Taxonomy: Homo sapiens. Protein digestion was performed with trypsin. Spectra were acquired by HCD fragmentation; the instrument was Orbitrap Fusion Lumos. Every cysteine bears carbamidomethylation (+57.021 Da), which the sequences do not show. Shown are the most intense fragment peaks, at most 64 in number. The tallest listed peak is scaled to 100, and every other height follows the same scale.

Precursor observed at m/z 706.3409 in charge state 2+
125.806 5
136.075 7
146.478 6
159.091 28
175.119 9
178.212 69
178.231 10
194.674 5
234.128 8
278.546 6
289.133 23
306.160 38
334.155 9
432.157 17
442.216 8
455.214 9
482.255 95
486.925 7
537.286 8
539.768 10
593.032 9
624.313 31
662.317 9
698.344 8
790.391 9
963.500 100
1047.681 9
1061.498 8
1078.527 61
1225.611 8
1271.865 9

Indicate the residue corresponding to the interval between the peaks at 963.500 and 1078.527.
Gap 115.027: aspartate (D), residue mass 115.027.

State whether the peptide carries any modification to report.
Yes, list a diglycine remnant of ubiquitin on K5.

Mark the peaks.
y_1 +R (175.12) | y_4 +SFQ (537.29) | y_5 +S (624.31) | y_7 +PK[+114.0429] (963.50) | y_7²⁺ (482.26) | y_8 +D (1078.53) | y_8²⁺ (539.77) | y_9 +F (1225.61) | b_2 +WF (334.16) | y_8-NH3 (1061.50) | a_2 (306.16) | W immonium (159.09)

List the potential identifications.
#1 WFDPK[+114.0429]SSFQR [high, 99%]

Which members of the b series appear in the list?
b2.